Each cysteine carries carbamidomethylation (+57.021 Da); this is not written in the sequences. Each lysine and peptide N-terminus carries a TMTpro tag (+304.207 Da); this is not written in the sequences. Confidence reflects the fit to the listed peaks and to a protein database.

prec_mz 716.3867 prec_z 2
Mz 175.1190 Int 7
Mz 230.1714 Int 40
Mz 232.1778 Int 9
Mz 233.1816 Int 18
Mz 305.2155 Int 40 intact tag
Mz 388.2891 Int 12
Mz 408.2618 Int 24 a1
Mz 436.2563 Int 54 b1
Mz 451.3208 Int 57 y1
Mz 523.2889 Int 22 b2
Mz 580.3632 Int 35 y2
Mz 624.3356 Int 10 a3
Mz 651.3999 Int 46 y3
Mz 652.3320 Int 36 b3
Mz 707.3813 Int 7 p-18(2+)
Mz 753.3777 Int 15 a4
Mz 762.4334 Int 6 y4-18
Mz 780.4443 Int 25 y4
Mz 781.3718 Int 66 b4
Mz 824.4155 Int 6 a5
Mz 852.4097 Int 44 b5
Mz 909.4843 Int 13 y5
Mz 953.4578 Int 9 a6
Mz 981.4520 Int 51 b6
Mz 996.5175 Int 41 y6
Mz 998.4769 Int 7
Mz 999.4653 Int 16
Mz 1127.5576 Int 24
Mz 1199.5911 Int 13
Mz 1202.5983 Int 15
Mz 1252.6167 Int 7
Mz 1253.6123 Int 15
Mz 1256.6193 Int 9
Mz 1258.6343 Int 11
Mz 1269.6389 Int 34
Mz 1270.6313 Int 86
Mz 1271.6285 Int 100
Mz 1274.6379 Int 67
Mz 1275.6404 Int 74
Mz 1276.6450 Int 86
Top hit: MSEEAEK
Estimated probability: 99%
Modifications: only the fixed ones
Molecular formula: C48[13C]14H104N10[15N]4O21S
Theoretical neutral mass: 1430.7572 Da
Error: +1.1 ppm
Cleavages seen: 6 of 6
Taxon: Homo sapiens
Order not fixed by the main ion series: none

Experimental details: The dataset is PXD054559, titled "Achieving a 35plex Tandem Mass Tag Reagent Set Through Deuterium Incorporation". This sample is of Homo sapiens origin. The protein sample was treated with trypsin for digestion. Fragmented by HCD.